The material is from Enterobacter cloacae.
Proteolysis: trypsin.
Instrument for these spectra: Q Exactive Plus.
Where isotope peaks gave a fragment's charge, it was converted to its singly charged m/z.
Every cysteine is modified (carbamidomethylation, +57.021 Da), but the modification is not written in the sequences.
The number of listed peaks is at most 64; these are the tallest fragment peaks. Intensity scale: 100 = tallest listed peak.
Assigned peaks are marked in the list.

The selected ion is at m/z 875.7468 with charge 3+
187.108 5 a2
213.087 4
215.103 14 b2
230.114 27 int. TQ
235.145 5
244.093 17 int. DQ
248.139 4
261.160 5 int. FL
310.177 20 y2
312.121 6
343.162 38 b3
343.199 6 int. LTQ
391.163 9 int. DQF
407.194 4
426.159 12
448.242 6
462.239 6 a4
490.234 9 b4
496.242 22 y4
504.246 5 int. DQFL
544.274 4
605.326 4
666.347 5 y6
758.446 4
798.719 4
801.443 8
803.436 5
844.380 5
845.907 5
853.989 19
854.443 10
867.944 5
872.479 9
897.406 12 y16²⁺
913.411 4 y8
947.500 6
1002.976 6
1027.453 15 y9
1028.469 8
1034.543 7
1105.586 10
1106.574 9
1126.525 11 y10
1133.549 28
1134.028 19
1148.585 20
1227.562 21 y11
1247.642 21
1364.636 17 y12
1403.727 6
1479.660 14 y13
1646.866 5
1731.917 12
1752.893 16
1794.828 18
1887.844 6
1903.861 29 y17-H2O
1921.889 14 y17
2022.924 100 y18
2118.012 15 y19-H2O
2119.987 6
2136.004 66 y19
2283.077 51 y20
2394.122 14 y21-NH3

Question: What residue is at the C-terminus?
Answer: That is lysine (K).

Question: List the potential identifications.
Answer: VDQFLTQSNIDHTVNSCAVGEYK, probability 99%

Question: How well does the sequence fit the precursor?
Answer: theoretical_mz=875.7465; error=+0.3 ppm.

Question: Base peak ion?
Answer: The peak at m/z 2022.924 is assigned to y18, which represents the last 18 residues (TQSNIDHTVNSCAVGEYK), charge 1+.